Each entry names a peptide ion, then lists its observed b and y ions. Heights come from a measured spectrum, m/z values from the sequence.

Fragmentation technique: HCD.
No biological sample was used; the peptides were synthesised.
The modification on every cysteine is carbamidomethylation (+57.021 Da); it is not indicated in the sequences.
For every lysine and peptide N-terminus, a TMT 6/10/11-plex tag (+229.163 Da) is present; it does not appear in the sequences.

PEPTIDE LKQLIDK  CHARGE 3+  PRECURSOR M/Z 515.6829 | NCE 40
376.276: 100.0 = y1
414.789: 60.0 = b3(2+)
471.331: 46.0 = b4(2+)
604.387: 41.0 = y3
491.303: 40.0 = y2
585.387: 34.0 = b6(2+)
343.254: 24.0 = b1
350.760: 24.0 = b2(2+)
717.471: 20.0 = y4
601.897: 17.0 = y6(2+)
845.529: 13.0 = y5
527.873: 10.0 = b5(2+)
941.655: 9.0 = b4
1169.766: 6.0 = b6
1054.739: 5.0 = b5
700.512: 4.0 = b2

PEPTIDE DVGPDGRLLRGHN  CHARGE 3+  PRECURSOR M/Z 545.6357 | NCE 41
713.367: 100.0 = b5
461.770: 81.0 = y8(2+)
345.197: 53.0 = b1
501.287: 53.0 = b3
444.266: 35.0 = b2
645.855: 18.0 = y12(2+)
133.061: 11.0 = y1
463.748: 10.0 = b7(2+)
709.410: 9.0 = y6
683.394: 8.0 = b11(2+)
270.120: 7.0 = y2
327.141: 7.0 = y3
520.290: 7.0 = b8(2+)
596.321: 6.0 = y11(2+)
483.242: 4.0 = y4
576.832: 4.0 = b9(2+)
770.388: 3.0 = b6
355.209: 2.0 = y6(2+)
519.284: 2.0 = y9(2+)

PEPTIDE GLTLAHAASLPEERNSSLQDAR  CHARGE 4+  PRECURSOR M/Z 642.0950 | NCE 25
872.435: 100.0 = y16(2+)
246.156: 97.7 = y2
774.075: 97.7 = b20(3+)
836.916: 86.4 = y15(2+)
411.755: 72.7 = b6(2+)
447.274: 70.5 = b7(2+)
685.445: 61.4 = b5
588.292: 47.7 = y10(2+)
701.339: 47.7 = y12(2+)
482.793: 45.5 = b8(2+)
801.398: 45.5 = y14(2+)
627.645: 36.4 = y17(3+)
695.898: 29.5 = b12(2+)
526.309: 22.7 = b9(2+)
582.851: 15.9 = b10(2+)
626.341: 15.9 = b16(3+)
614.407: 11.4 = b4
523.771: 9.1 = y9(2+)
757.882: 9.1 = y13(2+)
175.119: 6.8 = y1
651.324: 6.8 = y18(3+)
940.964: 6.8 = y17(2+)
501.323: 4.5 = b3
559.316: 4.5 = b14(3+)
797.754: 4.5 = b21(3+)
597.330: 2.3 = b15(3+)
602.326: 2.3 = y5

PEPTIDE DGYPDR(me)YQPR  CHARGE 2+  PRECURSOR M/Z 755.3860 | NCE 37
583.291: 100.0 = y9(2+)
345.197: 44.0 = b1
367.209: 25.0 = y5(2+)
777.362: 23.0 = b5
733.410: 21.0 = y5
565.282: 20.0 = b3
272.172: 12.0 = y2
175.119: 10.0 = y1
473.249: 9.0 = y7(2+)
563.294: 8.0 = y4
668.330: 8.0 = b9(2+)
402.219: 6.0 = b2
1335.653: 6.0 = b9
619.804: 5.0 = b8(2+)
1165.575: 5.0 = y9

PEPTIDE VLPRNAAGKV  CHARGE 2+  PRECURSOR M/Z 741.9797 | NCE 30
683.440: 100.0 = b9(2+)
442.323: 56.0 = b2
329.239: 54.0 = b1
521.322: 42.0 = y8(2+)
1041.637: 35.0 = y8
1154.721: 25.0 = y9
674.440: 21.0 = y5
788.483: 18.0 = y6
577.864: 17.0 = y9(2+)
695.477: 16.0 = b4
532.366: 14.0 = y3
809.519: 12.0 = b5
951.594: 12.0 = b7
603.403: 10.0 = y4

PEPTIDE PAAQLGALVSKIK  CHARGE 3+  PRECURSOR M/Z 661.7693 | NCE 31
376.276: 100.0 = y1
804.516: 81.0 = b12(2+)
933.650: 70.0 = y4
747.974: 64.0 = b11(2+)
758.005: 55.0 = y10(2+)
838.498: 54.0 = b7
793.524: 53.0 = y11(2+)
489.360: 51.0 = y2
693.976: 48.0 = y9(2+)
637.434: 44.0 = y8(2+)
597.356: 42.0 = b4
951.582: 40.0 = b8
467.328: 39.0 = y4(2+)
1032.718: 34.0 = y5
469.297: 32.0 = b3
516.863: 32.0 = y5(2+)
573.405: 30.0 = y6(2+)
710.440: 28.0 = b5
767.461: 24.0 = b6
398.260: 18.0 = b2
846.618: 17.0 = y3
1050.651: 17.0 = b9

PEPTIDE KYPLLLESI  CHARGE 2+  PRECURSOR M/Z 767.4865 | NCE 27
658.423: 100.0 = b7(2+)
701.939: 57.0 = b8(2+)
593.902: 46.0 = b6(2+)
537.360: 32.0 = b5(2+)
480.818: 10.0 = b4(2+)
750.491: 6.0 = b2
219.134: 5.0 = y2
587.428: 4.0 = b1
784.482: 4.0 = y7
1073.712: 4.0 = b5
1186.796: 4.0 = b6
132.102: 2.0 = y1
348.177: 2.0 = y3
461.261: 2.0 = y4
960.628: 2.0 = b4
1315.839: 2.0 = b7
574.345: 1.0 = y5
947.545: 1.0 = y8